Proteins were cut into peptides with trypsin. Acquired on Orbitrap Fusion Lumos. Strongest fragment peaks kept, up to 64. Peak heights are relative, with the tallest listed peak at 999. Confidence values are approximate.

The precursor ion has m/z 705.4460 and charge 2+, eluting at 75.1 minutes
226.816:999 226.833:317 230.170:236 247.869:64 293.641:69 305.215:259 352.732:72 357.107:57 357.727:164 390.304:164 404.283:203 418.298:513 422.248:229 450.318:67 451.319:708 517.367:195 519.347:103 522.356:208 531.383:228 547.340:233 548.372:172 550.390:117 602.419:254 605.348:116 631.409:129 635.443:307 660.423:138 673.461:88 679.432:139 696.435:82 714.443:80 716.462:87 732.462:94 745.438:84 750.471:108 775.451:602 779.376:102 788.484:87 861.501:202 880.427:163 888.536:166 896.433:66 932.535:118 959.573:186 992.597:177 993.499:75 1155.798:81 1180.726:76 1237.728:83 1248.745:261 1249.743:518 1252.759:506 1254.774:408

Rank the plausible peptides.
1. (+304.21)-IELDLAK(+304.21), 90%
2. (+304.21)-IELDIAK(+304.21), 5%
Mass alone cannot separate the I and L versions.

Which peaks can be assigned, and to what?
451.32: y1 | 775.45: b4 | 418.30: b1 | 635.44: y3 | 305.22: tag ion | 547.34: b2 | 522.36: y2 | 959.57: b6 | 992.60: y6 | 888.54: b5 | 390.30: a1 | 660.42: b3 | 750.47: y4 | 519.35: a2 | 732.46: y4-H2O | 696.44: prec-H2O^2